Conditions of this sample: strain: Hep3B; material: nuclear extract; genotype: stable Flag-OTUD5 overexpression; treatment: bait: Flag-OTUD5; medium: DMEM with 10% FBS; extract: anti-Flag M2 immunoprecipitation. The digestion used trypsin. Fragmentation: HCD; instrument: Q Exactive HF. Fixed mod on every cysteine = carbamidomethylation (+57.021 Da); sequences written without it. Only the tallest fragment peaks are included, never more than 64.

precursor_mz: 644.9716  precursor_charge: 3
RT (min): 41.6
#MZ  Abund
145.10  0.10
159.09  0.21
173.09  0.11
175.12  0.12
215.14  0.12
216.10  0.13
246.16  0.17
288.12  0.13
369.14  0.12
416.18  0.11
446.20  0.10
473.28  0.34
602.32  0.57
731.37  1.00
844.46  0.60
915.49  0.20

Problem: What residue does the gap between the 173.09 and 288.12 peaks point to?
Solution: The gap equals 115.03 and corresponds to aspartate (D), which has a residue mass of 115.03.

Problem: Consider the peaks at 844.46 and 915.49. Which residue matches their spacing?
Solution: The interval measures 71.03 and matches alanine (A), residue mass 71.04.

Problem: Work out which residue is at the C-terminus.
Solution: Arginine (R)

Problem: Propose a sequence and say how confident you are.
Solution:
1. ATDWEATNEAIEEQVAR	firm, 99%

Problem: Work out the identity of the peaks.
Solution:
y(6) 731.37
y(7) 844.46
y(5) 602.32
y(4) 473.28
Imm-W 159.09
y(8) 915.49
y(2) 246.16
b(3) 288.12
int. TN 216.10
y(1) 175.12
b(2) 173.09
int. EATN 416.18
a(2) 145.10

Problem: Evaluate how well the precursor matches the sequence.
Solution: With a calculated m/z of 644.9693, the error comes to +3.6 ppm.

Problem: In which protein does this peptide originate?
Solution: OTU domain-containing protein 5 (OTUD5, Q96G74), residues 388 to 404.

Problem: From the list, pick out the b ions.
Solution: b2 and b3.